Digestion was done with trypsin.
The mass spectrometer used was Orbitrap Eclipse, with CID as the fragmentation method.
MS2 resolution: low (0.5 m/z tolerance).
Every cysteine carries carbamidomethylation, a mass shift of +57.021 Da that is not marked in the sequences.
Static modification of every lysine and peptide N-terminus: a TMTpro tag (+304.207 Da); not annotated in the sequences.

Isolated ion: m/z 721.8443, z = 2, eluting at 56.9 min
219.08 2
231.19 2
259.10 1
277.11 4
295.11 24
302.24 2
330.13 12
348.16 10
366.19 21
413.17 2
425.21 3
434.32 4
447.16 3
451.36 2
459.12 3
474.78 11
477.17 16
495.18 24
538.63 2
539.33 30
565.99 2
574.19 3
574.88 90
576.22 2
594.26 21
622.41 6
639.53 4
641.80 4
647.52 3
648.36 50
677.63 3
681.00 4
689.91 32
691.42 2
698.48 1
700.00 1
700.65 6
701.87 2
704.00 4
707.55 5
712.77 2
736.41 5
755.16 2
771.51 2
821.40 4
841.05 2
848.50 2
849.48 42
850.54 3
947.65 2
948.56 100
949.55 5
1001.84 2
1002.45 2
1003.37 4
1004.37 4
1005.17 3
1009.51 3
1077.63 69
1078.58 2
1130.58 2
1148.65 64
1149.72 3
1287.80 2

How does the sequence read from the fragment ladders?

Taking the precursor at m/z 721.8443 with its charge of 2+, we get a neutral mass of 1441.674 Da.

y series, C-terminal residue first, counted from water plus a proton (19.018):
y2 295.11: +276.09 = tentatively E + F, or E + M(+15.99), or L/I + Y, order unknown
y3 366.19: +71.08 = A
y4 495.18: +128.99 = E
y5 594.26: +99.08 = V
y7 821.40: +227.14 = tentatively A + R, or L/I + N, or Q + V, order unknown
y9 1009.51: +188.11 = tentatively G + M, or S + T, order unknown
Subtract the last y ion from the whole peptide (MH+): 433.17 = E with the terminal +304.21

Series: b; read from: N-terminus; start: a proton (1.007):
b1 434.32: +433.31 = E with the terminal +304.21
b3 622.41: +188.09 = tentatively G + M, or S + T, order unknown
b4 736.41: +114.00 = N
b5 849.48: +113.07 = L/I
b6 948.56: +99.08 = V
b7 1077.63: +129.07 = E
b8 1148.65: +71.02 = A
From the final b ion to the whole peptide (MH+ minus water): 276.02 = tentatively E + F, or E + M(+15.99), or L/I + Y, order unknown

Combined: E<188.09>NLVEA<276.09>. These steps give only the mass of each gap. I and L are not distinguished.

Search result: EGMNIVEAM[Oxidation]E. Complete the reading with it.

188.09 = GM (calculated 188.062)
276.09 = M[Oxidation]E (calculated 276.078)
The peptide's calculated mass is 1441.675 Da.

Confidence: 99%
Interpreted peaks: {"948.56": "b6", "1077.63": "b7", "1148.65": "b8", "849.48": "b5", "295.11": "y2", "495.18": "y4", "366.19": "y3", "594.26": "y5", "477.17": "y4-18", "348.16": "y3-18", "622.41": "b3", "736.41": "b4", "949.55": "b6 iso1", "821.40": "y7", "434.32": "b1", "277.11": "y2-18", "1149.72": "b8 iso1", "850.54": "b5 iso1", "1009.51": "y9", "576.22": "y5-18", "1078.58": "b7 iso1", "1130.58": "b8-18"}